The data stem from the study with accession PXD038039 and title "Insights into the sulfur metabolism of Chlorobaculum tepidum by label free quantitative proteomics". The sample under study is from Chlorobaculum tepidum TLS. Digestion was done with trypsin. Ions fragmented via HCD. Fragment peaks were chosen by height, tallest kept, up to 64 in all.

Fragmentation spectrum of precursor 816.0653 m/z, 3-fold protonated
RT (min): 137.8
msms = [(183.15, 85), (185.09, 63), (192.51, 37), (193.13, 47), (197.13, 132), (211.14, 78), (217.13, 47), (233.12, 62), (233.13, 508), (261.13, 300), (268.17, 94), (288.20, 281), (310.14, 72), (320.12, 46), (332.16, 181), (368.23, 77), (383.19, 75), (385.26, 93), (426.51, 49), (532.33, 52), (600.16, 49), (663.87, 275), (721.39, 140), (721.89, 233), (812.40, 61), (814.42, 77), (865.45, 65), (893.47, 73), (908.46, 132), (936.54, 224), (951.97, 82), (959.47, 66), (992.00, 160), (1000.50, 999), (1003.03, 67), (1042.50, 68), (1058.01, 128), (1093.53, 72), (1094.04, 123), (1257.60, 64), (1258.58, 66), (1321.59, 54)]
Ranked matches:
1. M[Oxidation]LADPSSTADDFSRPGHIFPLR	99%
Calculated monoisotopic mass: 2445.1747 Da; Precursor error: -0.3 ppm; Share of listed intensity explained: 82%; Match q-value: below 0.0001; Protein: Riboflavin biosynthesis protein RibBA (ribBA, Q8KC35); Protein positions: 115-136; Species: Chlorobaculum tepidum; Neutral mass: 2445.174 Da; Stretches of unproven order: M1-L2, S7-T8, A9-D10, F12-R14, P15-I18, L21-R22
Annotated peaks:
m/z 183.15: int PL-CO
m/z 185.09: int PS
m/z 197.13: b2-CH4SO
m/z 211.14: int PL
m/z 233.13: a2
m/z 261.13: b2
m/z 268.17: b3-CH4SO
m/z 288.20: y2
m/z 332.16: b3
m/z 368.23: y3-NH3
m/z 383.19: b4-CH4SO
m/z 385.26: y3
m/z 532.33: y4
m/z 663.87: y11(2+)
m/z 721.39: y12(2+)
m/z 721.89: y12(2+) isotope
m/z 814.42: y14(2+)
m/z 908.46: y16(2+)
m/z 936.54: y8
m/z 951.97: y17(2+)
m/z 992.00: y18-NH3(2+)
m/z 1000.50: y18(2+)
m/z 1058.01: y19(2+)
m/z 1093.53: y20(2+)
m/z 1094.04: y20(2+) isotope